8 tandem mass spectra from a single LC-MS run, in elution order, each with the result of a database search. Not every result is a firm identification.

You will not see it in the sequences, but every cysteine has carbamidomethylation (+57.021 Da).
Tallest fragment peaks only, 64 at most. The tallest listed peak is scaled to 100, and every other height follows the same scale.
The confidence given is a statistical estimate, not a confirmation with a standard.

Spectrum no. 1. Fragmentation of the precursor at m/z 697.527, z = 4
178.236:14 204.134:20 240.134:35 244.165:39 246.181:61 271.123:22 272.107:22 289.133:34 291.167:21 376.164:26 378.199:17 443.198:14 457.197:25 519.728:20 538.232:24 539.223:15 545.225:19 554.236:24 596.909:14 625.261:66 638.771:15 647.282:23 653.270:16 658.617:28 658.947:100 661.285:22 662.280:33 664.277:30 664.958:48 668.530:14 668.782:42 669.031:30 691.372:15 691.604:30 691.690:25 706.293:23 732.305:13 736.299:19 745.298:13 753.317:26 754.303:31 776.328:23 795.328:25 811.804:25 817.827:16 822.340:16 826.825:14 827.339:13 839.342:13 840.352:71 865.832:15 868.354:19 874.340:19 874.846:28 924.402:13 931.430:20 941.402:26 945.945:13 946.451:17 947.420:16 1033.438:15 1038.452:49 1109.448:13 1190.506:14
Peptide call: CKSPTSDHVN(+0.98)GHCT(+79.97)SPTSQSCSSGK
Posterior probability: 85%
Other possibilities: none of these (15%)
Chemical formula: C104H168N35O47PS3
Organism: Mus musculus
Peaks accounted for:
ion	m/z
y2	204.134
b2-H2O	271.123
b2-NH3	272.107
b2	289.133
y3	291.167
b3	376.164
y4	378.199
b8++	457.197
y10++	519.728
y5	538.232
y11-H2O++	554.236
y6	625.261
y7-NH3	736.299
y7	753.317
b7	776.328
y8-H2O	822.340
y16-H3PO4++	839.342
y8	840.352
y9	941.402
y10	1038.452

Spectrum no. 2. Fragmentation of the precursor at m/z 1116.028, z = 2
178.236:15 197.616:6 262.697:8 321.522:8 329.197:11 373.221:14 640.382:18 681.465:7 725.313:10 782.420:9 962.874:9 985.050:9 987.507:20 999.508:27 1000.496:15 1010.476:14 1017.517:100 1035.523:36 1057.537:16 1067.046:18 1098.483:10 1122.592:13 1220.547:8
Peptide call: TGYETSKKDPSQTS(+79.97)PLGTPR as its M+1 isotope
Posterior probability: 45%
Other possibilities: TGYETSKKDPS(+79.97)QTSPLGTPR as its M+1 isotope (10%); TGYETSKKDPSQT(+79.97)SPLGTPR as its M+1 isotope (5%); none of these (40%)
Positional isomers that this scan does not fully resolve.
Peaks accounted for, taking the likeliest candidate:
ion	m/z
y3	373.221
y6	640.382
y18-H3PO4++	987.507
b9	1010.476
y11-H3PO4	1122.592
y11	1220.547

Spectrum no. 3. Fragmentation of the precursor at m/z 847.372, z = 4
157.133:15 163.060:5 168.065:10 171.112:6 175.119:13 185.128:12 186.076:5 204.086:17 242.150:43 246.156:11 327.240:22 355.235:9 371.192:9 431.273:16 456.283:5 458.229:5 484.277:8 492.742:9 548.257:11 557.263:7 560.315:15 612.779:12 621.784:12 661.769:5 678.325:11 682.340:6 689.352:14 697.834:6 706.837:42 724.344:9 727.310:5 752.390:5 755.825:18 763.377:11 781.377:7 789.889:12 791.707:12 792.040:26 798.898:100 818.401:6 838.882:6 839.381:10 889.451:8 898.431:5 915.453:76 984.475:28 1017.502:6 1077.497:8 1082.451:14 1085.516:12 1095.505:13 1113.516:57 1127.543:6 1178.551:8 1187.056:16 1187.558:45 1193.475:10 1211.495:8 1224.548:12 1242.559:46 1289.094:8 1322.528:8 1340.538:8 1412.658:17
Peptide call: QLSESESSLEMDDERYFNEMS(+79.97)AQGLRPR as its M+2 isotope
Posterior probability: 40%
Other possibilities: none of these (60%)
Peaks accounted for:
ion	m/z
y1	175.119
b2	242.150
b4	458.229
y9++	548.257
y10++	612.779
y9-H2O	1077.497
y17++	1082.451
y9	1095.505
y10	1224.548

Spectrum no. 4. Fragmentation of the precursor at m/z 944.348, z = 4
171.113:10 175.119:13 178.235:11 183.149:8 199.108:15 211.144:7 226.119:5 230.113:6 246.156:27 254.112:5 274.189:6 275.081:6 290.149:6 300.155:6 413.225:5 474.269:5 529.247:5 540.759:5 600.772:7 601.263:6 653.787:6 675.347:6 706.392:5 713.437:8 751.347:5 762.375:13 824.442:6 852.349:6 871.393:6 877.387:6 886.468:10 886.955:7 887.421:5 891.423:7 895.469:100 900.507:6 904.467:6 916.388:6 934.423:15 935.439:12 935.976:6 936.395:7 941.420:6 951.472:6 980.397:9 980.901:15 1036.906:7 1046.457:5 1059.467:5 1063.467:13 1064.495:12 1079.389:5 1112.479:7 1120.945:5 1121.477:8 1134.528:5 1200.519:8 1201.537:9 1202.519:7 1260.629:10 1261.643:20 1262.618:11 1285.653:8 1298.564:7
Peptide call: TPTPLMANDS(+79.97)TET(+79.97)S(+79.97)EAGEEEEDHEGDSENKER
Posterior probability: 20%
Other possibilities: TPTPLMANDS(+79.97)T(+79.97)ETS(+79.97)EAGEEEEDHEGDSENKER (20%); TPTPLMANDS(+79.97)T(+79.97)ET(+79.97)SEAGEEEEDHEGDSENKER (10%); TPTPLMANDST(+79.97)ET(+79.97)S(+79.97)EAGEEEEDHEGDSENKER (10%); none of these (40%)
Positional isomers that this scan does not fully resolve.
Peaks accounted for, taking the likeliest candidate:
ion	m/z
a2	171.113
y1	175.119
b2	199.108
b3	300.155
internal PLMA	413.225
y10++	600.772
y5	675.347
y6	762.375
y7	877.387
y8	934.423
y17++	980.397
y17++ isotope	980.901
y9-NH3	1046.457
y9	1063.467
y10	1200.519

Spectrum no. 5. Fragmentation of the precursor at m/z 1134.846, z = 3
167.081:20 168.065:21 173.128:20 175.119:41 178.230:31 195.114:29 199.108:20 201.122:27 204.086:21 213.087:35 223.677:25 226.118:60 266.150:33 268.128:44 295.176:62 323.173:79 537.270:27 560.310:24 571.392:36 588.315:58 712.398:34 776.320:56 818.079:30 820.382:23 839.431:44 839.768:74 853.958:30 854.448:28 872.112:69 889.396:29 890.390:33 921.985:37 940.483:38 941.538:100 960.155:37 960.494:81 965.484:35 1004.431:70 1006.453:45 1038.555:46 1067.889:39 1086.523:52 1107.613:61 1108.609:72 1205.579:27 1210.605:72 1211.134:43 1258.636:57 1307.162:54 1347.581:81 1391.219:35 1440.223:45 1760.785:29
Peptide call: RDTSSNDIN(+0.98)GGVEPTPS(+79.97)TVSTPS(+79.97)PSADLLGLR as its M+1 isotope
Posterior probability: 85%
Other possibilities: none of these (15%)
Chemical formula: C134H223N39O60P2
Organism: Mus musculus
Peaks accounted for:
ion	m/z
y1	175.119
y5	571.392
b7	776.320
b8	889.396
y9	941.538
b9	1004.431
y11-H3PO4	1107.613
y11-H3PO4 isotope	1108.609
y11	1205.579
y16	1760.785

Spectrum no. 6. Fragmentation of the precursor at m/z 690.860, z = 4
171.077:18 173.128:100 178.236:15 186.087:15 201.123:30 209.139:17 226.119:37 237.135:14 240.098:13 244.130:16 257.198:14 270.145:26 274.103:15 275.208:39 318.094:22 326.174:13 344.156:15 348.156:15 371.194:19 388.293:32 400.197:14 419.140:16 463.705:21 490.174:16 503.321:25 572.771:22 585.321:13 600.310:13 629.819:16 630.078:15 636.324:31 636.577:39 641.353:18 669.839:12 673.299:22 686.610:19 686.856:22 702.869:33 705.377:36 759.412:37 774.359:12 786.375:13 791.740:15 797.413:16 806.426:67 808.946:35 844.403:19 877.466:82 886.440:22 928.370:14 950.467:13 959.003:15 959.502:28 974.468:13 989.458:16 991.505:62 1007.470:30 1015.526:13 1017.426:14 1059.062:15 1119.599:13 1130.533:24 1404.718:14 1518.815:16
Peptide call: SLSTS(-18.01)GESLYHVLGLDKNATSDDIKK
Posterior probability: 35%
Other possibilities: SLS(-18.01)TSGESLYHVLGLDKNATSDDIKK (20%); SLST(-18.01)SGESLYHVLGLDKNATSDDIKK (15%); SLSTSGES(-18.01)LYHVLGLDKNATSDDIKK (5%); none of these (25%)
Positional isomers that this scan does not fully resolve.
Organism: Mus musculus
Peaks accounted for, taking the likeliest candidate:
ion	m/z
internal TS(-18.01)	171.077
a2	173.128
internal NA	186.087
b2	201.123
internal HV-CO	209.139
internal HV	237.135
internal DK	244.130
y2-H2O	257.198
b3-H2O	270.145
internal GES	274.103
y2	275.208
internal SDD	318.094
b4-H2O	371.194
y3	388.293
internal YHV	400.197
internal TSDD	419.140
y4	503.321
b11++	572.771
y16+++	585.321
b13-H2O++	669.839
precursor-NH3++++	686.610
precursor-NH3++++ isotope	686.856
y13++	702.869
y6	705.377
y14++	759.412
y7	806.426
y15++	808.946
b9	844.403
y8	877.466
y17++	959.003
y17++ isotope	959.502
y9-NH3	974.468
b10-H2O	989.458
y9	991.505
b10	1007.470
y19++	1059.062
y10	1119.599
y13	1404.718

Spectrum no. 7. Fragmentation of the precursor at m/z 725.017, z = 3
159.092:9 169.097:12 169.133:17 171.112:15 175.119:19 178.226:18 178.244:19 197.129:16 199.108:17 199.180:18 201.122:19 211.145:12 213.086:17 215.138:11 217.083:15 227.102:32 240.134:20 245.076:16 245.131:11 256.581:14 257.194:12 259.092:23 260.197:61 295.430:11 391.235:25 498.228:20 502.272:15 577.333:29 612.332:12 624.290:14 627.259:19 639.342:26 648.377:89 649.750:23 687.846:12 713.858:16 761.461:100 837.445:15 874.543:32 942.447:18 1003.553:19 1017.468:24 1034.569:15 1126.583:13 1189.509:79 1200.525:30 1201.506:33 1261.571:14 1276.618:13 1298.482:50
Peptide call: S(+79.97)NSGRELTDEEILASVMIK as its M+1 isotope
Posterior probability: 75%
Other possibilities: SNS(+79.97)GRELTDEEILASVMIK as its M+1 isotope (5%); SNSGRELT(+79.97)DEEILASVMIK as its M+1 isotope (5%)
Positional isomers that this scan does not fully resolve.
Organism: Mus musculus
Peaks accounted for, taking the likeliest candidate:
ion	m/z
y2	260.197
y3	391.235
y5	577.333
y6	648.377
b11++	649.750
y7	761.461
y8	874.543
b11-H3PO4	1200.525
b11	1298.482

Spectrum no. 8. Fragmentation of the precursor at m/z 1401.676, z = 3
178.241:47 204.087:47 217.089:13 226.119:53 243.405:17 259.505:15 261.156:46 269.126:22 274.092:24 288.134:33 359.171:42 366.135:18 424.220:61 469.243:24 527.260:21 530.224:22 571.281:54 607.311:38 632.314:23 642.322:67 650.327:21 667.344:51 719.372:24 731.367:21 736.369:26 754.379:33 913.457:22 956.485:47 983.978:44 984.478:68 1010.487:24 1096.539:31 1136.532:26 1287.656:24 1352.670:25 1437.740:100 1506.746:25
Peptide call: TWAVSSVDTVLSPTSPGNLPQPESFS(+79.97)PPSSISNIAFYNK as its M+1 isotope
Posterior probability: 80%
Other possibilities: TWAVSSVDTVLSPTSPGNLPQPES(+79.97)FSPPSSISNIAFYNK as its M+1 isotope (5%)
Positional isomers that this scan does not fully resolve.
Organism: Mus musculus
Peaks accounted for, taking the likeliest candidate:
ion	m/z
internal PQ	226.119
y2	261.156
internal PGN	269.126
b2	288.134
b3	359.171
y3	424.220
b5-H2O	527.260
y4	571.281
y5	642.322
y13++	719.372
b7	731.367
y8	956.485
y18-H3PO4++	983.978
y18-H3PO4++ isotope	984.478
y20-H3PO4++	1096.539
y20-H2O++	1136.532
y13	1437.740
y14-H3PO4	1506.746

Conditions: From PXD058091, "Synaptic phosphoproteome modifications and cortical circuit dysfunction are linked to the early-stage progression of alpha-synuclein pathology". Sample source (organism): Mus musculus. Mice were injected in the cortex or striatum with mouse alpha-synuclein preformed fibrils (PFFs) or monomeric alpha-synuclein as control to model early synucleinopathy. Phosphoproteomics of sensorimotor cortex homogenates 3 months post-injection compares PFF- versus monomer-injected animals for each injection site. Sample details: strain: C57; material: sensorimotor cortex homogenate; treatment: monomeric alpha-synuclein (control); time: 3 months post-injection; extract: phosphopeptide enrichment (PolyMAC). Digest: trypsin. The fragmentation method was HCD, and the measurements were made on Orbitrap Fusion Lumos.